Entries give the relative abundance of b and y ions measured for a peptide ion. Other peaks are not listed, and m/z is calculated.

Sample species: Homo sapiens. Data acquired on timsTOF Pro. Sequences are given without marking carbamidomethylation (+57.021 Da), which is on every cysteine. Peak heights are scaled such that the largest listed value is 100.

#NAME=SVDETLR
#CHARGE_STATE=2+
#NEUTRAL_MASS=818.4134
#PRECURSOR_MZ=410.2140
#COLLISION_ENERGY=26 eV
Mass	Height	Annotation
302.135	51	b3
389.251	33	y3
518.293	28	y4
633.320	100	y5
732.389	13	y6
END

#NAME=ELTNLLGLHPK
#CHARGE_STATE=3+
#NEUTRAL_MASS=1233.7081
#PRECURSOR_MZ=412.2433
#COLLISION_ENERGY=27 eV
Mass	Height	Annotation
243.134	47	b2
244.166	65	y2
381.224	98	y3
458.225	75	b4
494.309	68	y4
551.330	81	y5
553.340	62	y10 2+
571.309	61	b5
664.414	56	y6
777.498	100	y7
891.541	36	y8
END

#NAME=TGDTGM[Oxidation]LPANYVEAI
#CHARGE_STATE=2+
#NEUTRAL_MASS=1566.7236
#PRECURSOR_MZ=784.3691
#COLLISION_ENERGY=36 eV
Mass	Height	Annotation
375.151	58	b4
579.208	100	b6
692.292	75	b7
876.446	88	y8
974.425	85	b10
END

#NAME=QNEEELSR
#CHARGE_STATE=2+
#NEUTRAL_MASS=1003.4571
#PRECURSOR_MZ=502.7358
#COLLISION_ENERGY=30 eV
Mass	Height	Annotation
262.151	26	y2
375.235	6	y3
504.278	30	y4
630.237	94	b5
633.320	41	y5
762.363	100	y6
830.353	18	b7
876.406	44	y7
END

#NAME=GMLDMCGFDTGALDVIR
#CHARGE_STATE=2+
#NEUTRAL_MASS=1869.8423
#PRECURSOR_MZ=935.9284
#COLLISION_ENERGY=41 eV
Mass	Height	Annotation
288.203	65	y2
302.153	62	b3
387.271	38	y3
417.180	51	b4
502.298	33	y4
548.221	37	b5
615.382	61	y5
686.420	47	y6
708.251	38	b6
743.441	34	y7
765.273	31	b7
844.489	100	y8
912.341	35	b8
959.516	91	y9
1027.368	57	b9
1106.584	40	y10
1128.416	19	b10
1163.605	47	y11
1323.636	48	y12
1454.677	28	y13
END

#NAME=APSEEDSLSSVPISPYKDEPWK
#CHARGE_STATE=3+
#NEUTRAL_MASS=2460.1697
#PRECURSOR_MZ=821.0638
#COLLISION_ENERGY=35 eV
Mass	Height	Annotation
256.129	60	b3
430.245	36	y3
514.214	69	b5
629.241	16	b6
680.351	77	y11 2+
716.273	74	b7
802.409	80	y6
816.917	62	y14 2+
916.389	60	b9
965.473	100	y7
1003.421	62	b10
1039.010	46	y18 2+
1062.526	38	y8
1102.490	41	b11
1103.531	54	y19 2+
1149.557	31	y9
1262.642	43	y10
1312.627	28	b13
1359.694	65	y11
END

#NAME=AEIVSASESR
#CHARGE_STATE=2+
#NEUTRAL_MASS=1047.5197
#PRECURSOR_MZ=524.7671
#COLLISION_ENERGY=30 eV
Mass	Height	Annotation
262.151	23	y2
478.226	23	y4
549.263	14	y5
636.295	60	y6
735.363	100	y7
848.447	35	y8
874.415	15	b9
977.490	23	y9
END

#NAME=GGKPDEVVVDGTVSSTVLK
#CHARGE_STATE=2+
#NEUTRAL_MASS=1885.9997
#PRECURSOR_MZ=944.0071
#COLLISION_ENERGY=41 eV
Mass	Height	Annotation
260.197	41	y2
455.225	36	b5
460.313	56	y4
547.345	31	y5
584.267	52	b6
634.377	41	y6
683.336	66	b7
733.445	92	y7
782.404	100	b8
834.493	29	y8
881.473	38	b9
891.515	52	y9
996.500	47	b10
1006.542	26	y10
1105.610	39	y11
1204.678	26	y12
1253.637	11	b13
1303.747	32	y13
1432.789	32	y14
1644.869	28	y16
END

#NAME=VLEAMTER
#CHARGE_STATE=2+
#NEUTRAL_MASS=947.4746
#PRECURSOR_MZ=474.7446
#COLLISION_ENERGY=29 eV
Mass	Height	Annotation
304.162	39	y2
405.209	36	y3
536.250	48	y4
607.287	72	y5
736.329	100	y6
849.413	77	y7
END

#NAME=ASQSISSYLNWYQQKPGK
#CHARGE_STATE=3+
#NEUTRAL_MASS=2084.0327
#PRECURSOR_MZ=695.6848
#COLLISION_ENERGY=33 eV
Mass	Height	Annotation
301.187	47	y3
424.735	70	y7 2+
557.341	64	y5
574.796	81	y9 2+
631.338	68	y10 2+
756.386	66	y12 2+
799.902	62	y13 2+
848.462	47	y7
856.444	50	y14 2+
899.960	100	y15 2+
963.989	46	y16 2+
1051.505	27	b10
1148.585	33	y9
1261.669	16	y10
END

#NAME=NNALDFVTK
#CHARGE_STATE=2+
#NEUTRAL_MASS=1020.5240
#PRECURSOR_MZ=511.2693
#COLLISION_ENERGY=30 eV
Mass	Height	Annotation
248.160	50	y2
347.229	56	y3
494.297	50	y4
609.324	100	y5
722.408	33	y6
793.445	44	y7
907.488	20	y8
END

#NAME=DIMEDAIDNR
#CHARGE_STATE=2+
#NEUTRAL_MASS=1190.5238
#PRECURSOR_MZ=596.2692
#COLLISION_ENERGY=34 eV
Mass	Height	Annotation
289.162	52	y2
404.189	42	y3
517.273	77	y4
588.310	69	y5
703.337	87	y6
832.380	100	y7
963.420	44	y8
END